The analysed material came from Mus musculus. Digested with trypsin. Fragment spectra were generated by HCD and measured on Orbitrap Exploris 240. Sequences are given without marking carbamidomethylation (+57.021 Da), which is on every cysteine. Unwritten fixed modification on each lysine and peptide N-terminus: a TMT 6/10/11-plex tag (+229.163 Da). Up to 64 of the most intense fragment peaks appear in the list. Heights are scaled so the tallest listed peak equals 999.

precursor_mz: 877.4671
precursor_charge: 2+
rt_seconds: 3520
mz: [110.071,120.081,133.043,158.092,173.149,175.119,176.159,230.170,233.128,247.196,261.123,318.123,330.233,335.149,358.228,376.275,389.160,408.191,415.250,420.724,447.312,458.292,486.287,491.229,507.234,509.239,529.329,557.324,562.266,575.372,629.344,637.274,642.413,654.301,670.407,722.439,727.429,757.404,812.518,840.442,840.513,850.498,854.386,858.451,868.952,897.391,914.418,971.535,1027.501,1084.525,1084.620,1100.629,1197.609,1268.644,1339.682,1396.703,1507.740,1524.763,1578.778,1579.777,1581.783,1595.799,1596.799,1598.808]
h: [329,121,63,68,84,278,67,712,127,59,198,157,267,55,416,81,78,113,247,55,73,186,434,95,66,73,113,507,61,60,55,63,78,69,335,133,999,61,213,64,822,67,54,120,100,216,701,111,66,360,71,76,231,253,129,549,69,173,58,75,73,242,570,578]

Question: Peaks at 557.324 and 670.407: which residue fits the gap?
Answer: Difference 113.083, in line with leucine or isoleucine (L/I) (residue mass 113.084).

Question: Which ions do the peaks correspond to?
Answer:
ion	m/z
y1 +R	175.119
y2 +C	335.149
y4 +TA	507.234
y5 +F	654.301
y7 +PY	914.418
y8 +I	1027.501
y9 +G	1084.525
y10 +L	1197.609
y11 +A	1268.644
y12 +A	1339.682
y13 +G	1396.703
b1 +Q	358.228
b2 +G	415.250
b3 +A	486.287
b4 +A	557.324
b5 +L	670.407
b6 +G	727.429
b7 +I	840.513
b9 +PY	1100.629
y1-NH3	158.092
y2-NH3	318.123
y3-NH3	389.160
y5-NH3	637.274
y7-NH3	897.391
a1	330.233
a3	458.292
a4	529.329
a5	642.413
a7	812.518
prec-NH3^2	868.952
internal PY-CO	233.128
internal PY	261.123
internal PYF	408.191
internal PYFT	509.239
imm. F	120.081
imm. C(cam)	133.043
whole tag	230.170

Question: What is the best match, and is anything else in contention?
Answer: {"QGAALGIPYFTACR": "99%"}

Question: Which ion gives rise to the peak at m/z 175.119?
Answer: m/z 175.119 is y1: the last residue (R), charge 1+.

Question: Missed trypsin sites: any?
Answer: None were missed.

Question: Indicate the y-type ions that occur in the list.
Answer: y1, y2, y4, y5, y7, y8, y9, y10, y11, y12 and y13.

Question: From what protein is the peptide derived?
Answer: Quinone oxidoreductase (Cryz, P47199), residues 125 to 138.